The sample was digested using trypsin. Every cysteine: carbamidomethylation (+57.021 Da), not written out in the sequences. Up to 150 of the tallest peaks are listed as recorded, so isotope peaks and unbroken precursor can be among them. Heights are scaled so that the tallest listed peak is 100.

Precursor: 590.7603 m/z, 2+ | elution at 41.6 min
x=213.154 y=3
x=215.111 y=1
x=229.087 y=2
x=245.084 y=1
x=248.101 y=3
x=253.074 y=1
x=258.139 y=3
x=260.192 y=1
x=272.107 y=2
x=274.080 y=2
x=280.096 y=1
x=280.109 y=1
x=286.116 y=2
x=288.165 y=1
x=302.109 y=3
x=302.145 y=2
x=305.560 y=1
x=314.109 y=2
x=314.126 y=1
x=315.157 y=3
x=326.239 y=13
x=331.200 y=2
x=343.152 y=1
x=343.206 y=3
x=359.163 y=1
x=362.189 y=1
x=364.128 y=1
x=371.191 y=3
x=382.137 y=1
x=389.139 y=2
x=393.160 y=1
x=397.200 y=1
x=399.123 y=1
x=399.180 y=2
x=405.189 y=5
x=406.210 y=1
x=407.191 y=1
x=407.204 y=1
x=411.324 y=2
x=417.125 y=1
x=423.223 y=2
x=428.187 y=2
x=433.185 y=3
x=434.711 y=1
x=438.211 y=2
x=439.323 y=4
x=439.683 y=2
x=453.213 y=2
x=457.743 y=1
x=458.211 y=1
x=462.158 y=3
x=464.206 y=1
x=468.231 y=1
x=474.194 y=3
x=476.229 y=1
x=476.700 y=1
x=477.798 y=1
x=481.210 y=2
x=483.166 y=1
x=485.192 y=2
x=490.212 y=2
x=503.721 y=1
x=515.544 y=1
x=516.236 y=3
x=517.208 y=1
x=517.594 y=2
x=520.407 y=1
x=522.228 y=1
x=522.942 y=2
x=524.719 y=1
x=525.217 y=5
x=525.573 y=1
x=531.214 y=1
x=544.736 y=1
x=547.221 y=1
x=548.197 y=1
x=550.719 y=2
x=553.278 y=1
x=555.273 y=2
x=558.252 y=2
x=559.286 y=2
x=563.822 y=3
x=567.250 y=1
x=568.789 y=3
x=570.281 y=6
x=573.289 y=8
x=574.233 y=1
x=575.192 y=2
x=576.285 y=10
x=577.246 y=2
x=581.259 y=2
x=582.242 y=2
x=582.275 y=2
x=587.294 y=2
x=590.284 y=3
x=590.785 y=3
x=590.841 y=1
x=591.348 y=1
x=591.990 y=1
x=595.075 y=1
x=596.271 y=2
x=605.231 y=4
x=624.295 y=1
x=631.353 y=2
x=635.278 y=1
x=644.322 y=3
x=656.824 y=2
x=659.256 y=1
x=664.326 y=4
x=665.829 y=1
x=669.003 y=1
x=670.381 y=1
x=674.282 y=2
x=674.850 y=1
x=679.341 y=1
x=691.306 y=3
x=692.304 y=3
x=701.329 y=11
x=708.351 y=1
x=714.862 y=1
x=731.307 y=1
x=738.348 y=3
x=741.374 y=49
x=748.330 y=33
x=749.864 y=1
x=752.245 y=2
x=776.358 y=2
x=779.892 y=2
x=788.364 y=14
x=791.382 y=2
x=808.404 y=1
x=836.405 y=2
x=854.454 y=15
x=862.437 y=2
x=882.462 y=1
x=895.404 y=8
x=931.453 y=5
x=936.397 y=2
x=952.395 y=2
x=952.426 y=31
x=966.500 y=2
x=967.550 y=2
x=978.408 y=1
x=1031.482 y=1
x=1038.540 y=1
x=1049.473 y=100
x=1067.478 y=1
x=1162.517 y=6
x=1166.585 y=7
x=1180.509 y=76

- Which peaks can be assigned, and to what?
  576.285: y4, 691.306: y5 +D, 748.330: y6 +G, 895.404: y7 +F, 952.426: y8 +G, 1049.473: y9 +P, 286.116: b3 +MPG, 433.185: b4 +F, 490.212: b5 +G, 605.231: b6 +D, 458.211: y3-NH3, 674.282: y5-NH3, 731.307: y6-NH3, 439.683: y7-NH3 2+, 516.236: y9-H2O 2+, 405.189: a4, 582.242: precursor-NH3 2+, 1180.509: precursor, 302.145: int(PGF), 474.194: int(PGFGD), 692.304: y5 isotope

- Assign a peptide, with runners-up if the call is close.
  MPGFGDTNWR, 99%

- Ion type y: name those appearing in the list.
  y4, y5, y6, y7, y8 and y9.

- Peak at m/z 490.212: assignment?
  m/z 490.212 is b5: the first 5 residues (MPGFG), charge 1+.

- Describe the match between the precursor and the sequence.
  Calc. m/z 590.7638, error -6.0 ppm.